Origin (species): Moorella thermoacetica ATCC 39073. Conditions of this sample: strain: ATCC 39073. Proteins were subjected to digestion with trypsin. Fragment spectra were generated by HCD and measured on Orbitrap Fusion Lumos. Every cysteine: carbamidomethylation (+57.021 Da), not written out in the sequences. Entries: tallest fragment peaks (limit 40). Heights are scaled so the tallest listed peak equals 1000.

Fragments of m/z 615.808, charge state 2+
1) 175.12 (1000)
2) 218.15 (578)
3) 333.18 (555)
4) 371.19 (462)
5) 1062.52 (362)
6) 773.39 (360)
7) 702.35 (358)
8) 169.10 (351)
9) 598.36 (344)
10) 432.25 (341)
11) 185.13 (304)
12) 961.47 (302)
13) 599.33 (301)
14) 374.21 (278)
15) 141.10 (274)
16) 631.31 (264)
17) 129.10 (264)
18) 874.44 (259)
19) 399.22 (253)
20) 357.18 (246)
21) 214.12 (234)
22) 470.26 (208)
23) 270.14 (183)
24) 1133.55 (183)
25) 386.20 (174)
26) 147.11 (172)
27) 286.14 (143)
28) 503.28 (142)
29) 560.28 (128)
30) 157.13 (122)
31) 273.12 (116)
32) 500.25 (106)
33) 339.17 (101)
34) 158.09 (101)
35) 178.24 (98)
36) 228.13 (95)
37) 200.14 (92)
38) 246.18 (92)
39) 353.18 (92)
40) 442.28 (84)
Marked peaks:
| m/z | ion |
|---|---|
| 175.12 | y1 +R |
| 374.21 | y3 +QA |
| 560.28 | y5 +AD |
| 631.31 | y6 +A |
| 702.35 | y7 +A |
| 773.39 | y8 +A |
| 874.44 | y9 +T |
| 961.47 | y10 +S |
| 1062.52 | y11 +T |
| 1133.55 | y12 +A |
| 169.10 | b2 +PA |
| 270.14 | b3 +T |
| 357.18 | b4 +S |
| 158.09 | y1-NH3 |
| 339.17 | b4-H2O |
| 141.10 | a2 |
| 214.12 | int(AAA) |
Peptide: PATSTAAAADQAR, probability 0.99
Mods: none; Monoisotopic mass: 1229.6000 Da; Share of listed intensity explained: 49%; Bond coverage: 10 of 12